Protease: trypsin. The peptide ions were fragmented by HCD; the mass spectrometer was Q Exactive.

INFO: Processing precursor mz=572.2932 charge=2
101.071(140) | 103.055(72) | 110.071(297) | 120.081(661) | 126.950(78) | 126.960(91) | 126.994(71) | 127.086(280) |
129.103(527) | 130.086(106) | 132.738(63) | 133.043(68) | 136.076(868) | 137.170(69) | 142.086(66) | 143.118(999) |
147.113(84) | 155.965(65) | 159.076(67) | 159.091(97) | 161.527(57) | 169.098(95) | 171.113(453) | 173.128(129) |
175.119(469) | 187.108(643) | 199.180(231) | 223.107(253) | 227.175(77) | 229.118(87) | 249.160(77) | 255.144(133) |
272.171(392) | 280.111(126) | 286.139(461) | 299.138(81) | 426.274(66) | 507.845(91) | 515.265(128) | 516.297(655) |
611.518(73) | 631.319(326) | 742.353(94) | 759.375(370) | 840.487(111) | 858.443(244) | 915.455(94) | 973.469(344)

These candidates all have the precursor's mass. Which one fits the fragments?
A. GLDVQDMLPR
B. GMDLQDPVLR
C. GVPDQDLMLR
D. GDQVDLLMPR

Selected: A, GLDVQDMLPR. Matching b and y ions: 9 for A, 2 for B, 1 for C and 3 for D.

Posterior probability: 0.99
Peaks accounted for: 101.07 = Q immonium; 143.12 = a2; 171.11 = b2; 175.12 = y1; 229.12 = internal-LD; 255.14 = y2-NH3; 272.17 = y2; 286.14 = b3; 516.30 = y4; 631.32 = y5; 742.35 = y6-NH3; 759.38 = y6; 858.44 = y7; 973.47 = y8